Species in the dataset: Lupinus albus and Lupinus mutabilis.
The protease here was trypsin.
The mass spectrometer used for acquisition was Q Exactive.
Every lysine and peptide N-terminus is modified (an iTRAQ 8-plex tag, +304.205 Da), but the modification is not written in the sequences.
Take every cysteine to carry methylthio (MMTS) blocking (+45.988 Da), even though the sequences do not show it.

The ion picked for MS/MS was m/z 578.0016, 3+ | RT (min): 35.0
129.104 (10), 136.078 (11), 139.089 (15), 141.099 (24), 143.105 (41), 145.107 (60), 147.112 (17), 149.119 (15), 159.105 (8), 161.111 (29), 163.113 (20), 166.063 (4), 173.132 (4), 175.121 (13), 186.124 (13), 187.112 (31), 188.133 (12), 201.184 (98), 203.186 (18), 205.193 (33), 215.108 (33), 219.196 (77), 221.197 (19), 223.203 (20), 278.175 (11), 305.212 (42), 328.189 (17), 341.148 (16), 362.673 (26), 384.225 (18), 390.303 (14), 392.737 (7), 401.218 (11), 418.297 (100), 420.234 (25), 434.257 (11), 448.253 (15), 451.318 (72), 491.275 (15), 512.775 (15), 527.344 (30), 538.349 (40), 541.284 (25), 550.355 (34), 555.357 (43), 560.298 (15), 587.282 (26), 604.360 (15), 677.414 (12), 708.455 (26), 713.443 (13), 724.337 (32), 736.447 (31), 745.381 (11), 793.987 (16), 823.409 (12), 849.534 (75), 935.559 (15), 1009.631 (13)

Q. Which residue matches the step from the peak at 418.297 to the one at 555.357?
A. The gap comes to 137.060. The residue that fits is histidine (H), residue mass 137.059.

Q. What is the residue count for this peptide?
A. 10 residues.

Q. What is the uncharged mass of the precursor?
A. 1730.983 Da, which is the difference m/z − 1.00728 multiplied by 3.

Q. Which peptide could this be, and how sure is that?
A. LHPDQEGLSK
How sure: 99%

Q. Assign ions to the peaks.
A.
- 305.21: intact tag
- 341.15: int(PDQ)
- 384.23: b4^2
- 390.30: a1
- 418.30: b1
- 448.25: b5^2
- 451.32: y1
- 512.78: b6^2
- 538.35: y2
- 541.28: b7^2
- 555.36: b2
- 708.46: y4

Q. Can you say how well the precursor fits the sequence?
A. Compared with the calculated m/z (577.9998), the error amounts to +3.1 ppm.

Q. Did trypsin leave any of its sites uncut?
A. No.

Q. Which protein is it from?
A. Putative adenosinetriphosphatase (Lalb_Chr18g0061111, A0A6A4P640, Lupinus albus), residues 592 to 601; the same sequence is also encoded elsewhere (other genes: 1).